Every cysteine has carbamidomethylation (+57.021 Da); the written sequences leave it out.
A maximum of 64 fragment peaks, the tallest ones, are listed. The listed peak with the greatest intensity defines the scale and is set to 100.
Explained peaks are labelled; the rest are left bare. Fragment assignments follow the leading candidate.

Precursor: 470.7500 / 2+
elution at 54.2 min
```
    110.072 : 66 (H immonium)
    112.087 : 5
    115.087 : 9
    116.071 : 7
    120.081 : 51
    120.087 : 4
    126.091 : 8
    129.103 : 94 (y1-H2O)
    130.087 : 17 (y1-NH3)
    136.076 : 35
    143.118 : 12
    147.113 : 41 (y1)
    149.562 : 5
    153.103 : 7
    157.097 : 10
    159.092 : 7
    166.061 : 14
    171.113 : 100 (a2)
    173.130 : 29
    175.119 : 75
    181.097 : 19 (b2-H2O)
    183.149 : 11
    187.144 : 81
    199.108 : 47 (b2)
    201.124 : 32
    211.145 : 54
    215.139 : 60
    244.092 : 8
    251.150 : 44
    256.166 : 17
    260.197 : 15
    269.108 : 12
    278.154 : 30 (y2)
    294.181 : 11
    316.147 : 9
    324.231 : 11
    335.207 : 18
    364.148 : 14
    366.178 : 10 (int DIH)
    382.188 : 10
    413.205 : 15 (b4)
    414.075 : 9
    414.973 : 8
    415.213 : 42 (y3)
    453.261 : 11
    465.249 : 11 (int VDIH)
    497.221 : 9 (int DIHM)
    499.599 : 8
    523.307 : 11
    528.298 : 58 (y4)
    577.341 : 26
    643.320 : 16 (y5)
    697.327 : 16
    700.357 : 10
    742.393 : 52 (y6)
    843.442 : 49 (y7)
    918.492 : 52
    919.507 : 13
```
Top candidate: PTVDIHMK
Estimated confidence: 99%
Modified residues: none | Chemical formula: C41H69N11O12S | Theoretical neutral mass: 939.4848 Da | Precursor mass error: +0.7 ppm | Explained intensity: 44% | From protein: Multifunctional procollagen lysine hydroxylase and glycosyltransferase LH3 (PLOD3, O60568) | Organism: Homo sapiens | Measured neutral mass: 939.485 Da

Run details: The sample was sourced from Homo sapiens. Dissociation method: HCD.